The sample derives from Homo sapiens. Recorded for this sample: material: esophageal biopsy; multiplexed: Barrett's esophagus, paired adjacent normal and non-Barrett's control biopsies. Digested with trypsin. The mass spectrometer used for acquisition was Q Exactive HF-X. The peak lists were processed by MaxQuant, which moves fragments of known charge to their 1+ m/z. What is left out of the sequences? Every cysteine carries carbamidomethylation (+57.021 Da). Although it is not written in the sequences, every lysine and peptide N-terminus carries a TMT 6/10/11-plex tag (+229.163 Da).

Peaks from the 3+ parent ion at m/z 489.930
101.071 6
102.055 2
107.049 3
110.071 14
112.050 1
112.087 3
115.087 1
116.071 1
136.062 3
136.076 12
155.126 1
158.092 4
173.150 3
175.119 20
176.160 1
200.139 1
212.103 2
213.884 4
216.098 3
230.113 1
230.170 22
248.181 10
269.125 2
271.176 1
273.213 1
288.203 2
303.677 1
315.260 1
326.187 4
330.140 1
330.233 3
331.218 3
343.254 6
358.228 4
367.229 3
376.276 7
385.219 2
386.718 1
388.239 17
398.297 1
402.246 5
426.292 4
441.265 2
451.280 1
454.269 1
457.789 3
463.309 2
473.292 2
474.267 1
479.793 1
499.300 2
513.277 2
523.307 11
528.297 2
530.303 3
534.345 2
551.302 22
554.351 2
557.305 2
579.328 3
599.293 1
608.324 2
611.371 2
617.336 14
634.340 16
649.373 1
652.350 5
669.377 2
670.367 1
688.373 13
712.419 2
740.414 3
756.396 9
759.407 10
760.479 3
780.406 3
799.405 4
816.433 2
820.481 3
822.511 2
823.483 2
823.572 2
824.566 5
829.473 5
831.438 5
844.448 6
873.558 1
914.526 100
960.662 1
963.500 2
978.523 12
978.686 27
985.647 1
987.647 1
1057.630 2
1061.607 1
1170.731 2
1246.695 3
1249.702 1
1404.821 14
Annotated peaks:
| m/z | ion |
|---|---|
| 175.12 | y1 |
| 288.20 | y2 |
| 402.25 | y3 |
| 530.30 | y4 |
| 617.34 | y5 |
| 688.37 | y6 |
| 816.43 | y7 |
| 331.22 | b1 |
| 388.24 | b2 |
| 551.30 | b3 |
| 652.35 | b4 |
| 780.41 | b5 |
| 158.09 | y1-NH3 |
| 271.18 | y2-NH3 |
| 385.22 | y3-NH3 |
| 513.28 | y4-NH3 |
| 670.37 | y6-H2O |
| 799.41 | y7-NH3 |
| 634.34 | b4-H2O |
| 523.31 | a3 |
| 330.14 | int(SQN) |
| 101.07 | imm(Q) |
| 112.09 | imm(R-NH3) |
| 136.08 | imm(Y) |
| 230.17 | tag ion |
Interpretation: TGYTQASQNIR (confidence 0.99)
Mods: only the fixed ones; Formula: C59[13C]4H103N18[15N]O21; Share of listed intensity explained: 35%; Cleavages seen: 10 of 10; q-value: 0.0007; Precursor neutral mass: 1466.768 Da; Stretches of unproven order: none